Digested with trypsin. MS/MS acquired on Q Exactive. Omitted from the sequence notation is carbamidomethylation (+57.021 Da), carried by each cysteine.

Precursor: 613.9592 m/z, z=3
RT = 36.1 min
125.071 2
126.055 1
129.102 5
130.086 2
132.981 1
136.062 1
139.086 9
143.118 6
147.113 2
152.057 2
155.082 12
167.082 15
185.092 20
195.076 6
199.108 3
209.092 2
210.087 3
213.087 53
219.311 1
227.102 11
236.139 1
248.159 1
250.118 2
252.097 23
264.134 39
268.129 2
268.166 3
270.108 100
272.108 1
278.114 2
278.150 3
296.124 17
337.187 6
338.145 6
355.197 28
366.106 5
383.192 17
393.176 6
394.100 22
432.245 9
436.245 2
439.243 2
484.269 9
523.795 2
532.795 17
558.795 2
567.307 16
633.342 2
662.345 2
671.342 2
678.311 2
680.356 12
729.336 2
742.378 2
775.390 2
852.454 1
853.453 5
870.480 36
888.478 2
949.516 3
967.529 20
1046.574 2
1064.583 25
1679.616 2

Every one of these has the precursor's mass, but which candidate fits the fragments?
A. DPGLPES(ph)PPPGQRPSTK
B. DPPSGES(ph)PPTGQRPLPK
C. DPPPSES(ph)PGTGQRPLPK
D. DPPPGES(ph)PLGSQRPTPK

DPGLPES(ph)PPPGQRPSTK, listed as A. Per candidate, the matched b and y ions number 12 for A, 2 for B, 2 for C and 3 for D.

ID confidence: 0.99
Peaks accounted for: 270.108 [b3] | 213.087 [b2] | 870.480 [y8] | 355.197 [a4] | 1064.583 [y10] | 252.097 [b3-H2O] | 394.100 [internal PES(ph)] | 967.529 [y9] | 185.092 [a2] | 383.192 [b4] | 532.795 [y10^2] | 567.307 [y11-H3PO4^2] | 680.356 [y13-H3PO4^2] | 155.082 [internal PG] | 227.102 [internal PE] | 432.245 [y4] | 484.269 [y9^2] | 195.076 [b2-H2O] | 853.453 [y8-NH3] | 129.102 [y1-H2O] | 268.166 [internal PGL] | 199.108 [internal PE-CO] | 949.516 [y9-H2O] | 523.795 [y10-H2O^2] | 130.086 [y1-NH3] | 209.092 [internal PE-H2O] | 147.113 [y1] | 633.342 [internal PPPGQR] | 1046.574 [y10-H2O] | 729.336 [y13^2] | 678.311 [b7-H3PO4] | 439.243 [internal PGQR] | 248.159 [y2]